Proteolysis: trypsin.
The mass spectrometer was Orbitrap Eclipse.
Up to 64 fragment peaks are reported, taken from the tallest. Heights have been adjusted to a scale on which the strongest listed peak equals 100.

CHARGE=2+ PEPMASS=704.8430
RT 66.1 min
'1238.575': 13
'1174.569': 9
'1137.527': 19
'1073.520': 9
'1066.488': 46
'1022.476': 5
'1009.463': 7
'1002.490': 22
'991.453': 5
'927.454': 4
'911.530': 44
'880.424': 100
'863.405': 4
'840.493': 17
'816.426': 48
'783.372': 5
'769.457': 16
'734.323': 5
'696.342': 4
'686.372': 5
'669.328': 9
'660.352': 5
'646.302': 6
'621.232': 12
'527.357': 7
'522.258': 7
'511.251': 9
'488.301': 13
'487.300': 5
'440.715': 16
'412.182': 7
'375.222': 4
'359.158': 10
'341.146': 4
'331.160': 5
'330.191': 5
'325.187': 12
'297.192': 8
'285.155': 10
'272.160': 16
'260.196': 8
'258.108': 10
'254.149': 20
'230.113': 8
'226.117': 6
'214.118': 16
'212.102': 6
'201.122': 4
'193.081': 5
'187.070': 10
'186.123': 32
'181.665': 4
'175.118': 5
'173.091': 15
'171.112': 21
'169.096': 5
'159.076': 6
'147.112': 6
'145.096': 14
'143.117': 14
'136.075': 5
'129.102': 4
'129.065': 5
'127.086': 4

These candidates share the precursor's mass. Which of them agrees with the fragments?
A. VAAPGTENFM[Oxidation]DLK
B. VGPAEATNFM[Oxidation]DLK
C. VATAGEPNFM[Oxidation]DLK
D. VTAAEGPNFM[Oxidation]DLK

C. Matched b and y ions by option: 8 for A, 8 for B, 14 for C and 12 for D.

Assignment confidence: high
Assigned peaks: {"y7": 880.424, "y7-CH4SO": 816.426, "y9": 1066.488, "y9-CH4SO": 1002.490, "b2": 171.112, "b3-H2O": 254.149, "y10": 1137.527, "b3": 272.160, "y7++": 440.715, "internal AT": 173.091, "a2": 143.117, "internal AT-CO": 145.096, "y11": 1238.575, "b4-H2O": 325.187, "internal PNFM[Oxidation]D": 621.232, "internal AGE": 258.108, "internal TAGE": 359.158, "internal GE": 187.070, "y5": 669.328, "y10-CH4SO": 1073.520, "b6-H2O": 511.251, "y11-CH4SO": 1174.569, "y2": 260.196, "internal TAG": 230.113, "y4": 522.258, "y8": 1009.463, "internal GE-CO": 159.076, "internal PN": 212.102, "y12-H2O++": 646.302, "y1": 147.112, "y8-H2O": 991.453, "internal AG": 129.065, "y6": 783.372, "y3": 375.222, "y1-H2O": 129.102, "internal EPN": 341.146, "y7-NH3": 863.405}